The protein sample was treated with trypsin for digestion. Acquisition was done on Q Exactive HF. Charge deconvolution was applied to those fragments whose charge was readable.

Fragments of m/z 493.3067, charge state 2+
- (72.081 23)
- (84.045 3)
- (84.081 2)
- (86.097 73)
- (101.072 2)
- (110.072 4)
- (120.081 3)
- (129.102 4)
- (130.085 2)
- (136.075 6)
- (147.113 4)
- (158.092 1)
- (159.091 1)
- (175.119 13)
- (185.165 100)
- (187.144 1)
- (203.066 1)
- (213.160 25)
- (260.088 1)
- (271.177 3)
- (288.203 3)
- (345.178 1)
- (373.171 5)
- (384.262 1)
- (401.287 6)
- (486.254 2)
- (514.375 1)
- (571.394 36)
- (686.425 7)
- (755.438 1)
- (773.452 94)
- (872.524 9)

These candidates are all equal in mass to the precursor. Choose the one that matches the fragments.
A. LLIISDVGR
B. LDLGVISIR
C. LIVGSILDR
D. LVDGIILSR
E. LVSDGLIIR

Answer: E (LVSDGLIIR).

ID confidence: very strong
Peak annotations: y1 = 175.12 | y2 = 288.20 | y3 = 401.29 | y4 = 514.38 | y5 = 571.39 | y6 = 686.43 | y7 = 773.45 | y8 = 872.52 | b2 = 213.16 | y1-NH3 = 158.09 | y2-NH3 = 271.18 | y3-NH3 = 384.26 | y7-H2O = 755.44 | a2 = 185.17 | int SD = 203.07 | int SDG = 260.09 | int SDGL = 373.17 | immonium V = 72.08 | immonium L/I = 86.10